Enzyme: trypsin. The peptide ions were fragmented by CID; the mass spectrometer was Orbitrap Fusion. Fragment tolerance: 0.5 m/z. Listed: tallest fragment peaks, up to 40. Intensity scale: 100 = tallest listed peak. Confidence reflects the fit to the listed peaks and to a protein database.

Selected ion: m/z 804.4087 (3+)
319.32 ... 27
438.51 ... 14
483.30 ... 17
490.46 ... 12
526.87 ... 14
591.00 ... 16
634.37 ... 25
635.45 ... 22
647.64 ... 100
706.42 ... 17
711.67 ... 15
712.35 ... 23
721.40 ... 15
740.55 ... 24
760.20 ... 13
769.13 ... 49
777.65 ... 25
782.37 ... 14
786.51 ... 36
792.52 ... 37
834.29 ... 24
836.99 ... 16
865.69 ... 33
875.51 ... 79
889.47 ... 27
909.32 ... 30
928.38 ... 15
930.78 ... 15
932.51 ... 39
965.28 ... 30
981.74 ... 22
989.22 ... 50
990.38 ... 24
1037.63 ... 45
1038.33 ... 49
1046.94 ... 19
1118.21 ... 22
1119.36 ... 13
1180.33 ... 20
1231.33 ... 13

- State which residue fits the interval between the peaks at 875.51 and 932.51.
  A gap of 57.00 fits glycine (G), residue mass 57.02.

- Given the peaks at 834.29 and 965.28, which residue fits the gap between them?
  For a gap of 130.99, the match is methionine (M), with residue mass 131.04.

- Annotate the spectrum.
  y3	319.32
y6	634.37
y7	721.40
y9	875.51
y9 2+	438.51
y10	932.51
y11	989.22
b4	706.42
b5	834.29
b6	965.28
b6 2+	483.30
b7 2+	526.87
b8	1180.33
b10 2+	712.35
b11 2+	740.55
b12 2+	769.13
b18 2+	1046.94
b14-H2O 2+	836.99
b18-H2O 2+	1038.33

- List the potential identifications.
  [+229.1629]-EYIAQMSQLEGGPGSTTISGR
Confidence: secure, 99%

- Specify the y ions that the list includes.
  y3, y6, y7, y9, y10 and y11.